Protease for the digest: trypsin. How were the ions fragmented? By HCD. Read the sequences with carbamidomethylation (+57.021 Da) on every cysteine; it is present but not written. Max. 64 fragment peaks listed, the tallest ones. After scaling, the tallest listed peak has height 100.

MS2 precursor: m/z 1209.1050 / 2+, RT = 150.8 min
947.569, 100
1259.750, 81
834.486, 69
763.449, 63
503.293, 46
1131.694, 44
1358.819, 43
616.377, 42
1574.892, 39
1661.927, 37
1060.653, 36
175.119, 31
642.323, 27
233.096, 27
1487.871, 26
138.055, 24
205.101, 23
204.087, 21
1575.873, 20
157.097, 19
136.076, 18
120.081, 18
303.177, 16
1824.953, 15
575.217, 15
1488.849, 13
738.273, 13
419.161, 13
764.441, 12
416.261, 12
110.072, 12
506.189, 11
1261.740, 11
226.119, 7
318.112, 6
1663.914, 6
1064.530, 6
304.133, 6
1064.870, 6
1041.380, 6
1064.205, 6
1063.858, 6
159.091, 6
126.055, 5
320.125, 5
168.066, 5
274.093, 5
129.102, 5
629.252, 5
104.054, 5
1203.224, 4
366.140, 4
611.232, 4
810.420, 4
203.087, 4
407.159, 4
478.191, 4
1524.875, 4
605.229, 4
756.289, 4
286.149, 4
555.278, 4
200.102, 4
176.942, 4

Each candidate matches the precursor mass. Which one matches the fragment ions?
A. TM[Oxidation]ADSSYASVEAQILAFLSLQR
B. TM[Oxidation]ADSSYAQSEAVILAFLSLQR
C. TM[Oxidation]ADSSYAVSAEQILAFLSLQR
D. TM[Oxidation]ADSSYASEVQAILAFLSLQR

Option D.

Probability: 0.99
What each peak is: 104.054 [imm. M] | 120.081 [imm. F] | 136.076 [imm. Y] | 175.119 [y1] | 200.102 [internal-QA] | 286.149 [y2-17] | 303.177 [y2] | 320.125 [b3] | 416.261 [y3] | 503.293 [y4] | 616.377 [y5] | 763.449 [y6] | 834.486 [y7] | 947.569 [y8] | 1041.380 [b10-18] | 1060.653 [y9] | 1131.694 [y10] | 1259.750 [y11] | 1358.819 [y12] | 1487.871 [y13] | 1574.892 [y14]